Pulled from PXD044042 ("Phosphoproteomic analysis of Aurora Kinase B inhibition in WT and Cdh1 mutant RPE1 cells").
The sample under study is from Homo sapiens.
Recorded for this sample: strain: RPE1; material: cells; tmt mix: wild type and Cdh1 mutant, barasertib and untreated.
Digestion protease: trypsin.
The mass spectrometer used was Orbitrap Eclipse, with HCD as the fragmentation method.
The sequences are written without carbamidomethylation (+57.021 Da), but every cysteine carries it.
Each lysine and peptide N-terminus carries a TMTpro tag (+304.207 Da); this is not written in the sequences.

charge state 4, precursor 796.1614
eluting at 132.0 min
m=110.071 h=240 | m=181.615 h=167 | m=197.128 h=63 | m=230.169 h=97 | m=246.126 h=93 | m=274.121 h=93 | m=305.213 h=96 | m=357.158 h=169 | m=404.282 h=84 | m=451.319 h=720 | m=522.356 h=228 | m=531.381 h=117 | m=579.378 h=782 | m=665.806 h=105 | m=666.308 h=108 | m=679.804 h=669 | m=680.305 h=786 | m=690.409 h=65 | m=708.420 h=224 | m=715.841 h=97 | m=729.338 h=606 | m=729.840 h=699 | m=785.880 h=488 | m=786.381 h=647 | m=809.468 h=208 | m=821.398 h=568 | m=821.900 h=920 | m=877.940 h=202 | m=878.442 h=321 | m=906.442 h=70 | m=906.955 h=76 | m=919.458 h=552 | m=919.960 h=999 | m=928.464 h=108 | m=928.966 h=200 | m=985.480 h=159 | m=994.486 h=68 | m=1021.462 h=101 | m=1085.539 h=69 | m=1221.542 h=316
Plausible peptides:
* VEEEDDAEHVLALTMLCLTEGAK, 99%
Mods: only the fixed ones; Chemical formula: C124[13C]14H227N29[15N]4O47S2; Precursor mass error: -0.5 ppm; Intensity explained: 90%; Backbone bonds with an ion: 15 of 22; Precursor neutral mass: 3180.616 Da
Interpreted peaks: 110.07 = imm. H, 246.13 = LC-CO internal, 274.12 = LC internal, 305.21 = tag ion, 404.28 = b(1), 451.32 = y(1), 522.36 = y(2), 579.38 = y(3), 679.80 = b(9)(2+), 680.31 = b(9)(2+) iso1, 690.41 = y(4)-H2O, 708.42 = y(4), 729.34 = b(10)(2+), 729.84 = b(10)(2+) iso1, 785.88 = b(11)(2+), 786.38 = b(11)(2+) iso1, 809.47 = y(5), 821.40 = b(12)(2+), 821.90 = b(12)(2+) iso1, 877.94 = b(13)(2+), 878.44 = a(5), 906.44 = b(5), 919.46 = b(14)-H2O(2+), 919.96 = b(14)-H2O(2+) iso1, 928.46 = b(14)(2+), 928.97 = b(14)(2+) iso1, 1021.46 = b(6), 1221.54 = b(8)